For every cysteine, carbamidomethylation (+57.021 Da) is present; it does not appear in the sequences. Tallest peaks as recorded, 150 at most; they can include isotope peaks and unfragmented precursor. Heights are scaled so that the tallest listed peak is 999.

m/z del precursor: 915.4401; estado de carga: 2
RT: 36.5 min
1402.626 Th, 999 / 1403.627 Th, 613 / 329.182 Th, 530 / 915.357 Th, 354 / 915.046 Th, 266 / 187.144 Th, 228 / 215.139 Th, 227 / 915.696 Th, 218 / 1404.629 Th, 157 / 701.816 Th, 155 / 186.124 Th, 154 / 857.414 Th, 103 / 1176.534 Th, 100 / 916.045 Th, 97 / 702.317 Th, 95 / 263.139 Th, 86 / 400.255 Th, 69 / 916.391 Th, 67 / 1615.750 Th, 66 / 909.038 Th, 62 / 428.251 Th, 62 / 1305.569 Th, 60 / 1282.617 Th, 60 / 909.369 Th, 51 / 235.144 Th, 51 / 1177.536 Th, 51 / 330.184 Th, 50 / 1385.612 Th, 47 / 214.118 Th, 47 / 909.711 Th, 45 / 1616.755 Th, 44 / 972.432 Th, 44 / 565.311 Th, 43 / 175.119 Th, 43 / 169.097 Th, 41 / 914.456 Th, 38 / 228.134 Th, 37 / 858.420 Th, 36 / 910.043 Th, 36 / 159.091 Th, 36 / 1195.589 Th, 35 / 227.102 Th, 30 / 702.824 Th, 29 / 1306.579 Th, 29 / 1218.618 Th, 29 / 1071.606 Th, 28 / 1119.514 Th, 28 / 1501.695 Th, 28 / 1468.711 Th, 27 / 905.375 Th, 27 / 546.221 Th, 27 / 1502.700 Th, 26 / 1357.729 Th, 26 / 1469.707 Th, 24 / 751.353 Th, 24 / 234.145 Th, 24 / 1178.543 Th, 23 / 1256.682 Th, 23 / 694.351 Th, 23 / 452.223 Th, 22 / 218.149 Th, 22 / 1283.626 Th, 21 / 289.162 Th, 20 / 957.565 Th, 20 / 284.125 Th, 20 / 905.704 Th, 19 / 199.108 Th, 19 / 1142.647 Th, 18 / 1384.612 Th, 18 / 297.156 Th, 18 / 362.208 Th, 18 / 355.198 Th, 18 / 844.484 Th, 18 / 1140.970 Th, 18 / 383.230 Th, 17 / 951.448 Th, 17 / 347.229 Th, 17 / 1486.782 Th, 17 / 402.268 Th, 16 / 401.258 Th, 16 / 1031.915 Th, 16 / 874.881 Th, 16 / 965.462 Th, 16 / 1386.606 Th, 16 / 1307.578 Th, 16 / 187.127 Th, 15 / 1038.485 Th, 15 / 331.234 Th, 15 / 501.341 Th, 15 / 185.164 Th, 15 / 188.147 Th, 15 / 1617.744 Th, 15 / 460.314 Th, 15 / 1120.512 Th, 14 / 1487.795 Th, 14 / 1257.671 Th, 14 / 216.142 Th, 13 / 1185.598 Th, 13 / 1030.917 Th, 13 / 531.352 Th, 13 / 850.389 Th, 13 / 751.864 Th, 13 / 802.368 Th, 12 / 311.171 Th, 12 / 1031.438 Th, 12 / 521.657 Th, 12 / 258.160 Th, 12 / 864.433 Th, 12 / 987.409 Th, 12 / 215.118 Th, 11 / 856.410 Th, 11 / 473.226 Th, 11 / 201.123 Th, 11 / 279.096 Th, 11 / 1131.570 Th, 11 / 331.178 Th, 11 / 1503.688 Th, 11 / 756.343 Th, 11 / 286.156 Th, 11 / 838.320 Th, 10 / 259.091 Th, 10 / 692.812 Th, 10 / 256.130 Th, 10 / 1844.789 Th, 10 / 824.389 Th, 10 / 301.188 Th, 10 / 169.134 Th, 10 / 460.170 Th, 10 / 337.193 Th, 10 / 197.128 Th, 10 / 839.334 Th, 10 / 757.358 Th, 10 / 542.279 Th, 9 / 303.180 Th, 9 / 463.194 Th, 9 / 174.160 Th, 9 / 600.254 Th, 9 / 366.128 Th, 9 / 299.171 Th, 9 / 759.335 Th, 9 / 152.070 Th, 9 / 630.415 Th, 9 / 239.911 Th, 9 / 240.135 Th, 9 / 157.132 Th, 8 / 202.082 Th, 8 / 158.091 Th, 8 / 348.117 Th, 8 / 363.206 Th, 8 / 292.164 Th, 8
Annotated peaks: [(175.119, "y(1) +R"), (289.162, "y(2) +N"), (452.223, "y(3) +Y"), (565.311, "y(4) +L"), (694.351, "y(5) +E"), (857.414, "y(6) +Y"), (972.432, "y(7) +D"), (1119.514, "y(8) +F"), (1176.534, "y(9) +G"), (1305.569, "y(10) +E"), (1402.626, "y(11) +P"), (701.816, "y(11)(2+)"), (1501.695, "y(12) +V"), (751.353, "y(12)(2+)"), (1615.750, "y(13) +N"), (215.139, "b(2) +TI"), (329.182, "b(3) +N"), (428.251, "b(4) +V"), (158.091, "y(1)-NH3"), (1384.612, "y(11)-H2O"), (1385.612, "y(11)-NH3"), (692.812, "y(11)-H2O(2+)"), (856.410, "y(14)-NH3(2+)"), (197.128, "b(2)-H2O"), (311.171, "b(3)-H2O"), (187.144, "a(2)"), (301.188, "a(3)"), (400.255, "a(4)"), (186.124, "int. NV-CO"), (199.108, "int. PE-CO"), (214.118, "int. NV"), (227.102, "int. PE"), (228.134, "int. IN"), (279.096, "int. DY"), (284.125, "int. PEG"), (546.221, "int. PEGFD"), (187.127, "int. NV-CO M+1"), (188.147, "a(2) M+1"), (216.142, "b(2) M+1"), (330.184, "b(3) M+1"), (401.258, "a(4) M+1"), (702.317, "y(11)(2+) M+1"), (702.824, "y(11)(2+) M+2"), (858.420, "y(6) M+1"), (1120.512, "y(8) M+1"), (1177.536, "y(9) M+1"), (1178.543, "y(9) M+2"), (1306.579, "y(10) M+1"), (1307.578, "y(10) M+2"), (1386.606, "y(11)-NH3 M+1"), (1403.627, "y(11) M+1"), (1404.629, "y(11) M+2"), (1502.700, "y(12) M+1"), (1616.755, "y(13) M+1")]
Possible sequences:
#1 TINVPEGFDYELYNR - confident
Formula: C83H120N20O27; Theoretical neutral mass: 1828.8632 Da; Precursor mass error: +1.3 ppm; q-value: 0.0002; Source protein: UDP-arabinopyranose mutase (LOC107823086, A0A1S4CVB2); Location: 48-62; Measured neutral mass: 1828.866 Da; Residues the ladder does not order: T1-I2

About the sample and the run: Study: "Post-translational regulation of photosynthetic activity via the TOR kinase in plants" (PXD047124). Taxonomy: Nicotiana benthamiana. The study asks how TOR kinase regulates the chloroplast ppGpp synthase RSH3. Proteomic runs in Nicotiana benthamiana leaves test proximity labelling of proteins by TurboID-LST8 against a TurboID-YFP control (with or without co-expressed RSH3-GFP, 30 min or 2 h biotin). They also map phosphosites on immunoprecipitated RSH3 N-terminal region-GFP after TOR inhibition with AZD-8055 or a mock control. Experimental condition: material: leaf; treatment: biotin labelling; time: 2 h; extract: streptavidin enrichment of biotinylated proteins. Digest: trypsin. The fragmentation method was HCD, and the measurements were made on Q Exactive.